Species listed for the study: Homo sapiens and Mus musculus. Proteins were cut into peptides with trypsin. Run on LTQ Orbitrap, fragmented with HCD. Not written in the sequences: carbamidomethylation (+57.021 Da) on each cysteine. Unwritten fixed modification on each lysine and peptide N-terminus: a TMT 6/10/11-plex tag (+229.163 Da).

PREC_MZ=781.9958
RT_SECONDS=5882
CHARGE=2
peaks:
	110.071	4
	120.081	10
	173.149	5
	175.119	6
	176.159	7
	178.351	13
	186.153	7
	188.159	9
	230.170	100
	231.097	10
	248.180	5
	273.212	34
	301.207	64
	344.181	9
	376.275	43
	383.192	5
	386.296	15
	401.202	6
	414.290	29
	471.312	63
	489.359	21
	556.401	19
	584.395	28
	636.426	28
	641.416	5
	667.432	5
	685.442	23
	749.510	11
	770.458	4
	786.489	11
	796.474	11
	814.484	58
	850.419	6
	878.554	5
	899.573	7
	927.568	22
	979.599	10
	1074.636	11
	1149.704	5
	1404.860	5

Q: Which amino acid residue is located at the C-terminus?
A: Residue: lysine (K).

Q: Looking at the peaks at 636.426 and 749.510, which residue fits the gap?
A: That is a gap of 113.084, so it matches leucine or isoleucine (L/I) (residue mass 113.084).

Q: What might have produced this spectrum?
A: ALGITEIFIK [very high]

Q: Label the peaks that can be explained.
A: 376.275 y1 | 489.359 y2 | 636.426 y3 | 749.510 y4 | 878.554 y5 | 979.599 y6 | 1149.704 y8 | 301.207 b1 | 414.290 b2 | 471.312 b3 | 584.395 b4 | 685.442 b5 | 814.484 b6 | 927.568 b7 | 1074.636 b8 | 667.432 b5-H2O | 796.474 b6-H2O | 273.212 a1 | 386.296 a2 | 556.401 a4 | 786.489 a6 | 899.573 a7 | 231.097 int(TE) | 344.181 int(ITE) | 401.202 int(GITE) | 120.081 immonium F | 230.170 cleaved tag